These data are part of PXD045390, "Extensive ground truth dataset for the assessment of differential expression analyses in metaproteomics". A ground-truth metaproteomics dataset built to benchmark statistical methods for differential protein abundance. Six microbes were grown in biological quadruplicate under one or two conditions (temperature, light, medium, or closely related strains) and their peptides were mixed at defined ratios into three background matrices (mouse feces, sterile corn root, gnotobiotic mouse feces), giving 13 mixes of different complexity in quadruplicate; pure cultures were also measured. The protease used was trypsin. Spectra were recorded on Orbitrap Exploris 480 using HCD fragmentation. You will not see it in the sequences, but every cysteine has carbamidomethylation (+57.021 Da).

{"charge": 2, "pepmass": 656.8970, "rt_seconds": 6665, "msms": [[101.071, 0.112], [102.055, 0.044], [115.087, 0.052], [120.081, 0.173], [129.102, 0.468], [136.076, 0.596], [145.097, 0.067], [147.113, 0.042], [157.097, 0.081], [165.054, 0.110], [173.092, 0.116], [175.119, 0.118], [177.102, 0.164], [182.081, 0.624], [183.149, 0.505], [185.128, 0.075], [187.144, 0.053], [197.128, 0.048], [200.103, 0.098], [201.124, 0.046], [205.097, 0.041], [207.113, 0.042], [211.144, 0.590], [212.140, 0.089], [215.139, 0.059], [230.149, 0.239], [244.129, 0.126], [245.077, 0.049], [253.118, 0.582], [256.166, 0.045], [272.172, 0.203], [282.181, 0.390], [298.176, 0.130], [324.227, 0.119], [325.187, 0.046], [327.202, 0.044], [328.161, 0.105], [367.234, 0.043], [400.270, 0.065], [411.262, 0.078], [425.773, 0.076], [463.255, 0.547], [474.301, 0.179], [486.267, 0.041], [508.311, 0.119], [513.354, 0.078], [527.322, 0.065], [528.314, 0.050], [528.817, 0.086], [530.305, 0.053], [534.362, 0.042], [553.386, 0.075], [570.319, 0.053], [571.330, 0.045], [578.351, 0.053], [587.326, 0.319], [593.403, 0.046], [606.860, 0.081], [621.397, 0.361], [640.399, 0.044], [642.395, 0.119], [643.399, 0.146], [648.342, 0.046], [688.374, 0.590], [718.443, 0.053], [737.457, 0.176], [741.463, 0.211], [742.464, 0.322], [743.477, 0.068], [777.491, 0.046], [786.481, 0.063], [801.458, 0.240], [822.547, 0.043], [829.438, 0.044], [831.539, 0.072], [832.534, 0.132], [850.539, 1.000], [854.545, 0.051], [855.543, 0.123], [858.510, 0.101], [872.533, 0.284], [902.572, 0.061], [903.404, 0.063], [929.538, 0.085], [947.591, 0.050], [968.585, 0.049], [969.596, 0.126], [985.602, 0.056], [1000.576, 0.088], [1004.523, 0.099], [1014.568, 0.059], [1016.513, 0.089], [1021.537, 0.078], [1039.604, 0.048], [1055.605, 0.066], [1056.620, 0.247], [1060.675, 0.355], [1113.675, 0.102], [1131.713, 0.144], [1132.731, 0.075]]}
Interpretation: TKPISPLLPIAY, firm
Precursor mass error: -0.6 ppm; Matched intensity: 42%; Backbone bonds with an ion: 8 of 11; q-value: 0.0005
Fragment assignments:
850.539  b8+
182.081  y1+
136.076  immonium Y
253.118  y2+
463.255  y4+
282.181  internal-PIA
621.397  internal-PISPLL
1060.675  b10+
230.149  b2+
474.301  b9++
737.457  b7+
1131.713  b11+
832.534  b8-H2O+
298.176  internal-PIS
508.311  internal-PISPL
324.227  internal-PLL
212.140  b2-H2O+
411.262  internal-ISPL
425.773  b8++
527.322  b5+
786.481  y7+
947.591  b9+
968.585  y9-H2O+
327.202  b3+
822.547  a8+
534.362  internal-PLLPI